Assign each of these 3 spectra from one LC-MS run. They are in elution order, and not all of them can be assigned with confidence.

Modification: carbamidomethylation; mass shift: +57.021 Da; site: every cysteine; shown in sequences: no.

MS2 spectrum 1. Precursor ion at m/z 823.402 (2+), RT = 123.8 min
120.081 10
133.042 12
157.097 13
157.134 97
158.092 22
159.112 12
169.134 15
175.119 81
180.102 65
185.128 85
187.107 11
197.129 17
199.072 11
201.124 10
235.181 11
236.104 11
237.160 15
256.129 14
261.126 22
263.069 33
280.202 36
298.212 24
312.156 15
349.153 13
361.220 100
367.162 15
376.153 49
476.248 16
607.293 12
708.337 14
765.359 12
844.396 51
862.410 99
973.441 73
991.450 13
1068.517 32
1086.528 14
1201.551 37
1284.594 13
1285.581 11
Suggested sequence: AILM[Oxidation]DLE[Dehydrated]PGTMDSVR, favoured
Identified fragments: {"y1+": 175.12, "y3+": 361.22, "y4+": 476.25, "y5+": 607.29, "y6+": 708.34, "y7+": 765.36, "y8+": 862.41, "y9+": 973.44, "y10+": 1086.53, "y11+": 1201.55, "b2+": 185.13, "b3+": 298.21, "b12+": 1285.58, "y1-NH3+": 158.09, "y8-H2O+": 844.40, "y10-H2O+": 1068.52, "y12-CH4SO+": 1284.59, "b3-H2O+": 280.20, "a2+": 157.13, "int SV-CO": 159.11, "int SV": 187.11, "int PGT": 256.13, "int LM[Oxidation]": 261.13, "int M[Oxidation]D": 263.07, "int E[Dehydrated]PGT": 367.16, "int LM[Oxidation]D": 376.15}

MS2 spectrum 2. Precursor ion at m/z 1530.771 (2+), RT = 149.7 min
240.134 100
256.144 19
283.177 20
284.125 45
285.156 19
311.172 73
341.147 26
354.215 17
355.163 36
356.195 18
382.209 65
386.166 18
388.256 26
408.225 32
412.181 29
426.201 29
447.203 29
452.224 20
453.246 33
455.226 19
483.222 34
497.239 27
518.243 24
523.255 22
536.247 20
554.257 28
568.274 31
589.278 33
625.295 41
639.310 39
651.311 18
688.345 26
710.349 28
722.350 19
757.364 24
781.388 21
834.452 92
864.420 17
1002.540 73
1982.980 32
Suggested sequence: AAAPAAPADGAAAAPDAAAAAAAAAEPAPWYAAVK as its M+1 isotope, uncertain
Identified fragments: {"y4+": 388.26, "y7+": 834.45, "y9+": 1002.54, "b4+": 311.17, "b5+": 382.21, "b6+": 453.25, "b11+": 864.42, "a4+": 283.18, "a5+": 354.22, "int AAP": 240.13, "int PAD": 284.13, "int AAAA": 285.16, "int PADG": 341.15, "int APAD": 355.16, "int PAAPA": 408.23, "int PADGA": 412.18, "int PDAAA": 426.20, "int PWY": 447.20, "int PADGAA": 483.22, "int PDAAAA": 497.24, "int APWY": 518.24, "int PAAPAD": 523.26, "int PWYAA": 589.28, "int PWYAAV": 688.35}

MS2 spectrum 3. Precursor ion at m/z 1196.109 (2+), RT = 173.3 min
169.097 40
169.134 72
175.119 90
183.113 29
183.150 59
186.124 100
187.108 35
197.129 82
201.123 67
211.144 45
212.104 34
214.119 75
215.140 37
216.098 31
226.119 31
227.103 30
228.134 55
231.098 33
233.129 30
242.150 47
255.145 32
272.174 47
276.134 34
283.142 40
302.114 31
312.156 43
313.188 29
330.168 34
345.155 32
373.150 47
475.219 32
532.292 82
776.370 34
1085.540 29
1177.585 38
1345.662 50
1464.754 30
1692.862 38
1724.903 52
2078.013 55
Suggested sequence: FD[Dehydrated]GALNVDITEFQTNLVPYPR, uncertain
Identified fragments: {"y1+": 175.12, "y2+": 272.17, "y4+": 532.29, "y12+": 1464.75, "y14+": 1692.86, "b3+": 302.11, "b4+": 373.15, "y2-NH3+": 255.15, "a4+": 345.16, "int GAL": 242.15, "int DIT-H2O": 312.16, "int DIT": 330.17}

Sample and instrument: Sample species: Chlamydomonas reinhardtii. The study characterises the ciliary glycocalyx of Chlamydomonas reinhardtii, whose main component is the mucin-like glycoprotein FMG1B, using cryo-EM, cryo-ET and proteomics, and compares wild type with fmg1b and fmg1a-fmg1b mutants. The runs deposited here are in-source CID LC-MS/MS analyses of isolated cilia from the wild-type strain, used to identify N-glycosites of FMG1B. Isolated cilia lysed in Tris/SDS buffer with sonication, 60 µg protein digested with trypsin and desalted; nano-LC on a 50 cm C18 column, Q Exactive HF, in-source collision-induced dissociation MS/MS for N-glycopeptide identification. Recorded for this sample: strain: M32; genotype: wild type; material: isolated cilia. Protease for the digest: trypsin. Instrument and fragmentation method: Q Exactive HF, HCD.